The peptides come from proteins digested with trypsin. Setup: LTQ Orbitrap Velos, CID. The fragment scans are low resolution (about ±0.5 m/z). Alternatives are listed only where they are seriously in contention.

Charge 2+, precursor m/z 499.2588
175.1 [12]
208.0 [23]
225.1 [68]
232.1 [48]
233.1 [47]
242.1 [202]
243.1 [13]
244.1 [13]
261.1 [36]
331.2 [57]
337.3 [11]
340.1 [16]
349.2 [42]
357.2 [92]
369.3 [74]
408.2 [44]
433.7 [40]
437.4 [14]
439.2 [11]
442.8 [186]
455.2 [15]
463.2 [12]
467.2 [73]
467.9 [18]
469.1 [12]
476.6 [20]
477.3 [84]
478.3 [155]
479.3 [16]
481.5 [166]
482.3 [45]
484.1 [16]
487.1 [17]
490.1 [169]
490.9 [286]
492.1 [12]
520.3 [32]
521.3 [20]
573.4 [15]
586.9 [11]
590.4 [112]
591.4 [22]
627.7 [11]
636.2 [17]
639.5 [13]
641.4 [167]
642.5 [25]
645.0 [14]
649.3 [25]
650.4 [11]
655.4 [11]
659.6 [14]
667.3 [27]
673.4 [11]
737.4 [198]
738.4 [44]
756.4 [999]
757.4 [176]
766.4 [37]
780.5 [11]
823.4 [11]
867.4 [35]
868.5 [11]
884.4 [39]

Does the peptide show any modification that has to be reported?
The answer is no.

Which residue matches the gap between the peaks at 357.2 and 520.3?
Difference 163.1, in line with tyrosine (Y) (residue mass 163.1).

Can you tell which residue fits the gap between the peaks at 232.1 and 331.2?
Delta = 99.1; match: valine (V) (residue mass 99.1).

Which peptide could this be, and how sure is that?
LQDYFVGR (very high, 99%)

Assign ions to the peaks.
225.1 b(2)-NH3; 232.1 y(2); 242.1 b(2); 331.2 y(3); 357.2 b(3); 442.8 y(7)++; 478.3 y(4); 479.3 y(4) M+1; 490.1 parent-H2O++; 520.3 b(4); 641.4 y(5); 642.5 y(5) M+1; 649.3 b(5)-H2O; 650.4 b(5)-H2O M+1; 667.3 b(5); 756.4 y(6); 757.4 y(6) M+1; 766.4 b(6); 867.4 y(7)-NH3; 868.5 y(7)-NH3 M+1; 884.4 y(7)